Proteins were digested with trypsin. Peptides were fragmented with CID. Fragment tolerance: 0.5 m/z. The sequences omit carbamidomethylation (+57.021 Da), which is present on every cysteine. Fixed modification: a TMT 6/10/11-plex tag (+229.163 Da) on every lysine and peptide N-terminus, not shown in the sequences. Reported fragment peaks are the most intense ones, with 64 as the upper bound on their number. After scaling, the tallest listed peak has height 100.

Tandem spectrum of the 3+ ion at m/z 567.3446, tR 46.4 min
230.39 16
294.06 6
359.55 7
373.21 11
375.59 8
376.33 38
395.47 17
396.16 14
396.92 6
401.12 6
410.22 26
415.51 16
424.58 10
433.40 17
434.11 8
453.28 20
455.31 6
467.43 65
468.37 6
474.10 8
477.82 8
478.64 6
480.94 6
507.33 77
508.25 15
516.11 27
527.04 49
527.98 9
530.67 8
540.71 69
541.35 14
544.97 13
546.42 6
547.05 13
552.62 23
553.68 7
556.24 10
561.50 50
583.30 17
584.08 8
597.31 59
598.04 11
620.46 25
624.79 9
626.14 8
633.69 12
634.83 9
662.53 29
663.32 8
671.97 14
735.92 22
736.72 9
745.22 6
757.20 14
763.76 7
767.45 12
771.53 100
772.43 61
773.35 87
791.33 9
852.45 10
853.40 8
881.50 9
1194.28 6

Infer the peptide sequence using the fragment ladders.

The uncharged mass of the precursor at m/z 567.3446 (3+) is 1699.012 Da.

For the y series, read from the C-terminus and start from water plus a proton (19.018):
y1 376.33: +357.31 = K(+229.16)
y2 507.33: +131.00 = M
y3 620.46: +113.13 = L/I
y4 767.45: +146.99 = F
y5 881.50: +114.05 = N
End of the y ladder to MH+: 818.52 = an unassigned stretch

These steps get as far as {818.52}NFLMK, leaving the gaps open. I and L are not distinguished.

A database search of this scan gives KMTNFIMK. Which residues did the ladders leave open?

Gap 818.52 -> [TMT6plex]-K[TMT6plex]MT (818.509)
The whole peptide comes to 1699.013 Da, against 1699.012 measured.

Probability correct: 99%
Fragment ions:
| m/z | ion |
|---|---|
| 376.33 | y1 |
| 507.33 | y2 |
| 620.46 | y3 |
| 767.45 | y4 |
| 881.50 | y5 |
| 410.22 | b3 2+ |
| 467.43 | b4 2+ |
| 540.71 | b5 2+ |
| 597.31 | b6 2+ |
| 561.50 | parent-H2O 3+ |
| 508.25 | y2 iso1 |